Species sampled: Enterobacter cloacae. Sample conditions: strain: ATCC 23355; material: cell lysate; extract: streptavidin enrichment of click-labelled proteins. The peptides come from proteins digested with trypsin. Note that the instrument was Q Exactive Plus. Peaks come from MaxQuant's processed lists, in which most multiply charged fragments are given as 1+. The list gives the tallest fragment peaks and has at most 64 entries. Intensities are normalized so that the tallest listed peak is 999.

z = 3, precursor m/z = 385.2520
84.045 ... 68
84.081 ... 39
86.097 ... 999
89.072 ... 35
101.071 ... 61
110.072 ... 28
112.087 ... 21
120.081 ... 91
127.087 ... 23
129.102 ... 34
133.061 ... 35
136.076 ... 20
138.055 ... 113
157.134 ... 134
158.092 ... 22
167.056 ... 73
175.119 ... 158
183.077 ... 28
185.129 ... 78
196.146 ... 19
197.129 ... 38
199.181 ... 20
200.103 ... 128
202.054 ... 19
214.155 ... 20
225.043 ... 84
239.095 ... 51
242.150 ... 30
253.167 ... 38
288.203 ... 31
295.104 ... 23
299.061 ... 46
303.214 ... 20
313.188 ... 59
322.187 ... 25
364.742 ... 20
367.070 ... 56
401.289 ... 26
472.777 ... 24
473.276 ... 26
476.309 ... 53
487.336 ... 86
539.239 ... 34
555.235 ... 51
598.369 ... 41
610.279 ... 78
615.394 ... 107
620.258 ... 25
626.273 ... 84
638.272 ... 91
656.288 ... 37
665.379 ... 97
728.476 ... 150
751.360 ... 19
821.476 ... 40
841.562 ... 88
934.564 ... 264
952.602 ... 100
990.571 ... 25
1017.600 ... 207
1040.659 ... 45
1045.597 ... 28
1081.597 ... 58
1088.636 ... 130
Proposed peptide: IAQLIQALKR
Assignment confidence: 0.50
Competing matches: IAQLLQALKR, 0.50
Leucine and isoleucine cannot be told apart here.
Neutral mass: 1152.734 Da
Explained peaks, taking the likeliest candidate: y1 = 175.119, y2 = 303.214, y4 = 487.336, y5 = 615.394, y6 = 728.476, y6++ = 364.742, y7 = 841.562, y9 = 1040.659, b2 = 185.129, b3 = 313.188, y1-NH3 = 158.092, y5-NH3 = 598.369, y8-NH3 = 952.602, a2 = 157.134, internal AQ = 200.103, internal QL-CO = 214.155, internal QL = 242.150, imm. Q-NH3 = 84.045, imm. K-NH3 = 84.081, imm. L/I = 86.097, imm. Q = 101.071, imm. R-NH3 = 112.087